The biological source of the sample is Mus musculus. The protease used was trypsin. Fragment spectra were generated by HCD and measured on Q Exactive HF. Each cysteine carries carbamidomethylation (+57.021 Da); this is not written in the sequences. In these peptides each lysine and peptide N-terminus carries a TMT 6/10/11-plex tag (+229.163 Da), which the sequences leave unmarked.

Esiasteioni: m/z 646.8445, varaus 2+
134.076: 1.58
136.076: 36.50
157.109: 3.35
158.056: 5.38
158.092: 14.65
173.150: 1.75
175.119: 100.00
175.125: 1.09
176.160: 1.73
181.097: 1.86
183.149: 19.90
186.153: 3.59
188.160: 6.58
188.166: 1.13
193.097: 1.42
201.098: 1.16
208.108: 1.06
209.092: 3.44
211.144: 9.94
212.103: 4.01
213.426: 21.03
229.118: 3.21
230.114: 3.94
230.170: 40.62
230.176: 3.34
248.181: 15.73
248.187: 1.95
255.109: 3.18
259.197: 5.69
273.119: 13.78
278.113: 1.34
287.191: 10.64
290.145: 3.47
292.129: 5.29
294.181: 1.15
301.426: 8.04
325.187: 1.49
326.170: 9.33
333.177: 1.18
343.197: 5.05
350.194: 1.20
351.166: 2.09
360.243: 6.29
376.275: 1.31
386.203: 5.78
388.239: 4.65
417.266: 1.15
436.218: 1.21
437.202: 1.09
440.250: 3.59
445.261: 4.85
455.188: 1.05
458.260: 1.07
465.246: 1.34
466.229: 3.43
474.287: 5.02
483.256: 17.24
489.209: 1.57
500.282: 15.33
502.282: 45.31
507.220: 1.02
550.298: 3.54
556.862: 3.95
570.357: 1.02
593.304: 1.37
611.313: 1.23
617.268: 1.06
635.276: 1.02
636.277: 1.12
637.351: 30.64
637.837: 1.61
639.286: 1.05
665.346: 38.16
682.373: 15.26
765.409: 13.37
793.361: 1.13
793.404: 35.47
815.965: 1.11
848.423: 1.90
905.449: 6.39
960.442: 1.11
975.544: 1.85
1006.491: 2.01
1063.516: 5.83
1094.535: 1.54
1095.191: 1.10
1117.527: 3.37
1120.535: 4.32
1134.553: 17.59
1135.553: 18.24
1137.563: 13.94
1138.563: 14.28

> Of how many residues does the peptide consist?
Residue count: 10.

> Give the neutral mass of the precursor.
1291.674 Da, obtained as 2 × (m/z − 1.00728).

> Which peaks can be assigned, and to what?
m/z 175.119: y1 +R
m/z 290.145: y2 +D
m/z 500.282: y4 +PL
m/z 848.423: y7 +GYQ
m/z 905.449: y8 +G
m/z 1006.491: y9 +T
m/z 287.191: b1 +G
m/z 388.239: b2 +T
m/z 445.261: b3 +G
m/z 502.282: b4 +G
m/z 665.346: b5 +Y
m/z 793.404: b6 +Q
m/z 157.109: y1-H2O
m/z 158.092: y1-NH3
m/z 273.119: y2-NH3
m/z 386.203: y3-NH3
m/z 483.256: y4-NH3
m/z 611.313: y5-NH3
m/z 259.197: a1
m/z 360.243: a2
m/z 417.266: a3
m/z 474.287: a4
m/z 637.351: a5
m/z 765.409: a6
m/z 637.837: parent-H2O^2+
m/z 183.149: PL-CO internal
m/z 211.144: PL internal
m/z 229.118: LD internal
m/z 278.113: GGY internal
m/z 292.129: YQ internal
m/z 326.170: PLD internal
m/z 136.076: imm(Y)
m/z 230.170: tag ion

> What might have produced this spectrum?
GTGGYQPLDR (0.99)

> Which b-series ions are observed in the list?
b1, b2, b3, b4, b5 and b6.

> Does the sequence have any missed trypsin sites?
There are none.